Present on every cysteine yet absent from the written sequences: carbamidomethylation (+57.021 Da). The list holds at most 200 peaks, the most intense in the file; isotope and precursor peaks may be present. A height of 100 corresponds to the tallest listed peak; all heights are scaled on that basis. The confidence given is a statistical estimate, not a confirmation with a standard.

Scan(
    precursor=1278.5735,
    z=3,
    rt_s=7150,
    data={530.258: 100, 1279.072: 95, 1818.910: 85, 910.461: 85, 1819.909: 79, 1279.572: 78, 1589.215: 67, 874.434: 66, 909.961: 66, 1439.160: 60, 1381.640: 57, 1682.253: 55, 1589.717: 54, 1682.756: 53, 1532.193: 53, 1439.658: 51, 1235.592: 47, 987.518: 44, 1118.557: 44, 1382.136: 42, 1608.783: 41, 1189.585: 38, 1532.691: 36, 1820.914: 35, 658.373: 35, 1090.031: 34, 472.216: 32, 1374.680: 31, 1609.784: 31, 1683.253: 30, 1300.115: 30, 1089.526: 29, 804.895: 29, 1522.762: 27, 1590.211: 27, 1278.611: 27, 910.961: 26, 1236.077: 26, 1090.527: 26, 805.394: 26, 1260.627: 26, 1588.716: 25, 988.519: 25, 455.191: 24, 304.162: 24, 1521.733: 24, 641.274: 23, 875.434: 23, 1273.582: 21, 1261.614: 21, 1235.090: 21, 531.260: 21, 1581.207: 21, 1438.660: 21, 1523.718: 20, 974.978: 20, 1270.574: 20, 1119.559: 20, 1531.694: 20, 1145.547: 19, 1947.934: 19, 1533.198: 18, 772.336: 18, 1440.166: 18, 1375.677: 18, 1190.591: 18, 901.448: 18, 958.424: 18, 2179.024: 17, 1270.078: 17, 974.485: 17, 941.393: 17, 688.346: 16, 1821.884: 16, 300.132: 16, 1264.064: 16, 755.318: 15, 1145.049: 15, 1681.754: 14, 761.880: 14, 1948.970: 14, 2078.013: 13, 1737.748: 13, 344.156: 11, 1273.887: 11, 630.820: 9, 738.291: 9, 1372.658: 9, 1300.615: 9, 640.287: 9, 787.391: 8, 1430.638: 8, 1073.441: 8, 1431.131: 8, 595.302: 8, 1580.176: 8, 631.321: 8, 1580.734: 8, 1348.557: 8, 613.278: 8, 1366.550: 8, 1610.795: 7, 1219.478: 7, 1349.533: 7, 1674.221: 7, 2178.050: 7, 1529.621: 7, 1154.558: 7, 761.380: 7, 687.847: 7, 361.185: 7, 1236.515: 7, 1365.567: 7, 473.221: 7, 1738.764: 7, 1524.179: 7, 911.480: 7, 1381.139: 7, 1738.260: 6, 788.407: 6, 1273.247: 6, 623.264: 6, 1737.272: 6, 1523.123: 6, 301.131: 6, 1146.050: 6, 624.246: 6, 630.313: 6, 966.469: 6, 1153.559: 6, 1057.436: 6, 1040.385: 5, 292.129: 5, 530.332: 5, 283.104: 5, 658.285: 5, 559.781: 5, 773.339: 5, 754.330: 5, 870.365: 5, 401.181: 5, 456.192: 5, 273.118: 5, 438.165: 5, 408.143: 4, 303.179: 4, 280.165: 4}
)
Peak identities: y4 (530.26); y16 (1818.91); y16²⁺ iso1 (910.46); y16 iso1 (1819.91); y26²⁺ iso1 (1589.22); y7 (874.43); y16²⁺ (909.96); y24²⁺ iso1 (1439.16); y27²⁺ iso1 (1682.25); y26²⁺ iso2 (1589.72); y27²⁺ iso2 (1682.76); y25²⁺ iso1 (1532.19); y24²⁺ iso2 (1439.66); y21²⁺ iso1 (1235.59); y8 (987.52); y9 (1118.56); y14 (1608.78); y10 (1189.59); y25²⁺ iso2 (1532.69); y16 iso2 (1820.91); y19²⁺ iso1 (1090.03); b5 (472.22); y12 (1374.68); y14 iso1 (1609.78); y27²⁺ iso3 (1683.25); y19²⁺ (1089.53); y14²⁺ (804.90); y26²⁺ iso3 (1590.21); y16²⁺ iso2 (910.96); y19²⁺ iso2 (1090.53); y14²⁺ iso1 (805.39); y11 (1260.63); y26²⁺ (1588.72); y8 iso1 (988.52); b5-NH3 (455.19); y2 (304.16); y13 (1521.73); b6-NH3 (641.27); y7 iso1 (875.43); y21²⁺ (1235.09); y4 iso1 (531.26); y24²⁺ (1438.66); y17²⁺ iso1 (974.98); y9 iso1 (1119.56); y25²⁺ (1531.69); y20-NH3²⁺ iso1 (1145.55); y17 (1947.93); y25²⁺ iso3 (1533.20); b7 (772.34); y24²⁺ iso3 (1440.17); y12 iso1 (1375.68); y10 iso1 (1190.59); y16-NH3²⁺ (901.45); b8 (958.42); y17²⁺ (974.49); b8-NH3 (941.39); int GNQ (300.13); b7-NH3 (755.32); y20-NH3²⁺ (1145.05); y27²⁺ (1681.75); b4 (344.16); y11²⁺ (630.82); b6-H2O (640.29); y6 (787.39); b9 (1073.44); y10²⁺ (595.30); y11²⁺ iso1 (631.32); y14 iso2 (1610.80); b10-NH3 (1219.48); y19 (2178.05); y13²⁺ (761.38); y12²⁺ (687.85); b10 (1236.52); b11 (1365.57); b5 iso1 (473.22); y23²⁺ (1381.14); y28-NH3²⁺ (1737.27); int WN (301.13); y20-NH3²⁺ iso2 (1146.05); y20²⁺ (1153.56); int YQ (292.13); b6 (658.29); y9²⁺ (559.78); b7 iso1 (773.34); b7-H2O (754.33); int TGNQ (401.18); b5-NH3 iso1 (456.19); int TGN (273.12); int DYE (408.14)
Hits:
- ATGNQWNWDYEYQTEEPLSFNAAMLSEKPEER 99%
Modified residues: none
Error: +0.9 ppm
Share of listed intensity explained: 72%
Backbone bonds with an ion: 23 of 31
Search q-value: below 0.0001
Observed mass: 3832.699 Da
Order taken from the database: A1-N4, T14-E15, P17-L18, E27-K28, P29-E30, E31-R32

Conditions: Proteins were digested with trypsin. Recorded on Q Exactive.